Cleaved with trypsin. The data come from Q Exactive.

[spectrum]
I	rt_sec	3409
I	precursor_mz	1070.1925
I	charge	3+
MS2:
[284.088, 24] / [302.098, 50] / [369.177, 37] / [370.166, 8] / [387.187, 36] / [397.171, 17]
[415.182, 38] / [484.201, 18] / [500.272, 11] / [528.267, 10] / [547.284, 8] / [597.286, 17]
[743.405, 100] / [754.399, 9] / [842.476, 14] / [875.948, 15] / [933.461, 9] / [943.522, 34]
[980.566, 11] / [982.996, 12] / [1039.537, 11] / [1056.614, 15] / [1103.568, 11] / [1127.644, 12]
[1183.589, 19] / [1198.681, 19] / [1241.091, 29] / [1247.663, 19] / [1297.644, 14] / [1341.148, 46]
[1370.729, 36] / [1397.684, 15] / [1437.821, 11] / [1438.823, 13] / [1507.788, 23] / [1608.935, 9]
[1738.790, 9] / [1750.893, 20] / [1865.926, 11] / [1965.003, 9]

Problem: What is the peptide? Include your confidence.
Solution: EGDIISIDC(cam)GAIVDGWHGDAAITVPVGEVSR (very strong, 99%)

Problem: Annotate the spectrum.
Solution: 284.088 -> b3-H2O | 302.098 -> b3 | 387.187 -> a4 | 397.171 -> b4-H2O | 415.182 -> b4 | 500.272 -> a5 | 528.267 -> b5 | 547.284 -> y5 | 597.286 -> b6-H2O | 743.405 -> y7 | 754.399 -> y15 2+ | 842.476 -> y8 | 875.948 -> y17 2+ | 933.461 -> y18 2+ | 943.522 -> y9 | 982.996 -> y19 2+ | 1039.537 -> y20 2+ | 1056.614 -> y10 | 1103.568 -> y22 2+ | 1127.644 -> y11 | 1183.589 -> y23 2+ | 1198.681 -> y12 | 1241.091 -> y24 2+ | 1297.644 -> y25 2+ | 1341.148 -> y26 2+ | 1370.729 -> y14 | 1397.684 -> y27 2+ | 1507.788 -> y15 | 1750.893 -> y17 | 1865.926 -> y18